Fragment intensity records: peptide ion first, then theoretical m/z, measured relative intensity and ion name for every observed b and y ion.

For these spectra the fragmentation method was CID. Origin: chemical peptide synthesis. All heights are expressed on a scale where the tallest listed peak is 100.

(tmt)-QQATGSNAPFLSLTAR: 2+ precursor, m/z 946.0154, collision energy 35
347.2037(3) = y3
358.2288(41) = b1
460.2878(6) = y4
486.2874(52) = b2
547.3198(18) = y5
557.3245(45) = b3
617.3329(2) = y12++
658.3721(34) = b4
660.4039(12) = y6
715.3936(16) = b5
802.4257(19) = b6
807.4723(5) = y7
904.5251(81) = y8
916.4686(53) = b7
975.5622(33) = y9
987.5057(100) = b8
1084.5585(3) = b9
1089.6051(26) = y10
1176.6372(21) = y11
1231.6268(19) = b10
1233.6586(70) = y12
1334.7063(64) = y13
1344.7109(24) = b11
1405.7434(49) = y14
1431.7429(9) = b12
1533.8020(40) = y15
1544.8270(7) = b13
1645.8748(8) = b14
1716.9119(12) = b15

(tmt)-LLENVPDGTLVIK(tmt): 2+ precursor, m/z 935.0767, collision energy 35
343.2543(8) = b1
376.2757(18) = y1
456.3383(12) = b2
489.3598(17) = y2
585.3809(23) = b3
585.8684(4) = y9++
588.4282(11) = y3
699.4238(57) = b4
701.5123(7) = y4
707.4112(3) = y11++
798.4922(88) = b5
802.5599(1) = y5
859.5814(63) = y6
895.5450(4) = b6
974.6083(3) = y7
1010.5720(48) = b7
1067.5934(2) = b8
1071.6611(100) = y8
1168.6411(3) = b9
1170.7295(8) = y9
1281.7252(5) = b10
1284.7725(12) = y10
1380.7936(10) = b11
1413.8151(7) = y11
1493.8777(9) = b12
1526.8992(6) = y12

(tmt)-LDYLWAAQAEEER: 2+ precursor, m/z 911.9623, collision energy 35
304.1616(13) = y2
343.2543(12) = b1
416.6934(1) = y7++
433.2041(11) = y3
458.2812(100) = b2
545.2516(1) = y9++
562.2467(3) = y4
621.3445(48) = b3
633.2839(10) = y5
734.4286(65) = b4
761.3424(7) = y6
832.3795(31) = y7
920.5079(26) = b5
991.5450(36) = b6
1062.5822(22) = b7
1089.4960(68) = y9
1190.6407(19) = b8
1202.5801(34) = y10
1261.6779(12) = b9
1365.6433(83) = y11
1390.7205(14) = b10
1480.6703(28) = y12
1519.7631(13) = b11
1648.8057(11) = b12

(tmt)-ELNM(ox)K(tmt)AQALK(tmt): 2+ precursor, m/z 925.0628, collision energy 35
359.2128(16) = b1
376.2757(92) = y1
472.2969(15) = b2
489.3598(50) = y2
558.8789(18) = y6++
560.3969(35) = y3
581.3387(4) = b6++
586.3398(24) = b3
632.3966(11) = y7++
645.3680(15) = b7++
680.8866(32) = b8++
688.4555(33) = y4
689.4180(19) = y8++
733.3752(13) = b4
737.4286(44) = b9++
745.9601(86) = y9++
759.4926(35) = y5
1090.6331(25) = b5
1116.7505(16) = y6
1161.6702(24) = b6
1263.7859(8) = y7
1289.7288(40) = b7
1360.7659(26) = b8
1377.8289(20) = y8
1473.8500(100) = b9
1490.9128(17) = y9

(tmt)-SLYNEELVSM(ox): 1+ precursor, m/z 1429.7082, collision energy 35
593.3496(3) = b3
707.3926(4) = b4
836.4351(10) = b5
965.4777(28) = b6
1078.5618(50) = b7
1177.6302(100) = b8
1264.6622(29) = b9

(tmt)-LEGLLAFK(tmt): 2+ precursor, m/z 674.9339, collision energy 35
343.2543(40) = b1
376.2757(59) = y1
439.2891(3) = y6++
472.2969(75) = b2
523.3442(83) = y2
529.3184(32) = b3
594.3813(100) = y3
642.4024(97) = b4
707.4653(80) = y4
755.4865(81) = b5
820.5494(17) = y5
826.5236(67) = b6
877.5709(93) = y6
973.5920(27) = b7
1006.6135(58) = y7

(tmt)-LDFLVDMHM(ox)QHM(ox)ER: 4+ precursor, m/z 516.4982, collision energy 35
304.1616(1) = y2
334.1411(2) = y7+++
377.8213(17) = y8+++
416.1636(11) = y9+++
432.1786(3) = y6++
449.1864(10) = y10+++
451.1969(4) = y3
458.2812(12) = b2
486.8811(6) = y11+++
500.7080(90) = y7++
535.9039(4) = y12+++
538.2653(2) = b11+++
566.2283(15) = y8++
587.2771(1) = b12+++
588.2559(2) = y4
600.8179(1) = b8++
605.3496(61) = b3
623.7417(64) = y9++
630.2913(3) = b13+++
673.2759(100) = y10++
674.3356(37) = b9++
716.3145(2) = y5
718.4337(54) = b4
729.8180(7) = y11++
738.3649(1) = b10++
817.5021(3) = b5
863.3499(1) = y6
932.5291(8) = b6

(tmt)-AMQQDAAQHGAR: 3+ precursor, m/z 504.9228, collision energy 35
175.1190(30) = y1
220.6219(20) = y4++
246.1561(5) = y2
284.6512(10) = y5++
301.2073(10) = b1
303.1775(50) = y3
320.1697(15) = y6++
355.6883(85) = y7++
413.2017(20) = y8++
432.2478(65) = b2
440.2365(100) = y4
477.2310(25) = y9++
560.3064(70) = b3
568.2950(60) = y5
605.7955(20) = b9++
606.7806(30) = y11++
634.3062(20) = b10++
639.3322(65) = y6
669.8248(40) = b11++
688.3650(15) = b4
710.3693(35) = y7
803.3919(60) = b5
825.3962(25) = y8
874.4290(15) = b6
945.4661(15) = b7
1073.5247(10) = b8

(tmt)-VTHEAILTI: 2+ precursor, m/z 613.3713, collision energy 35
233.1496(3) = y2
346.2336(2) = y3
348.6975(6) = b4++
384.2161(50) = b5++
440.7581(100) = b6++
497.3002(72) = b7++
547.8240(55) = b8++
567.3452(3) = b3
696.3878(3) = b4
767.4249(8) = b5
880.5090(20) = b6
993.5930(7) = b7

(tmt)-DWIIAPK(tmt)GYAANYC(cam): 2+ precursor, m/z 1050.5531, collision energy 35
345.1971(23) = b1
531.2765(42) = b2
598.2290(2) = y5
641.8998(5) = b7++
644.3605(63) = b3
670.4105(5) = b8++
751.9422(24) = b9++
757.4446(72) = b4
787.4608(33) = b10++
818.3138(3) = y7
822.9793(27) = b11++
828.4817(69) = b5
880.0008(52) = b12++
925.5345(1) = b6
961.5325(65) = b13++
1175.5717(6) = y8
1272.6244(100) = y9
1282.7924(7) = b7
1339.8138(2) = b8
1343.6615(58) = y10
1456.7456(29) = y11
1502.8772(3) = b9
1569.8297(8) = y12
1573.9143(2) = b10
1644.9514(2) = b11
1755.9089(11) = y13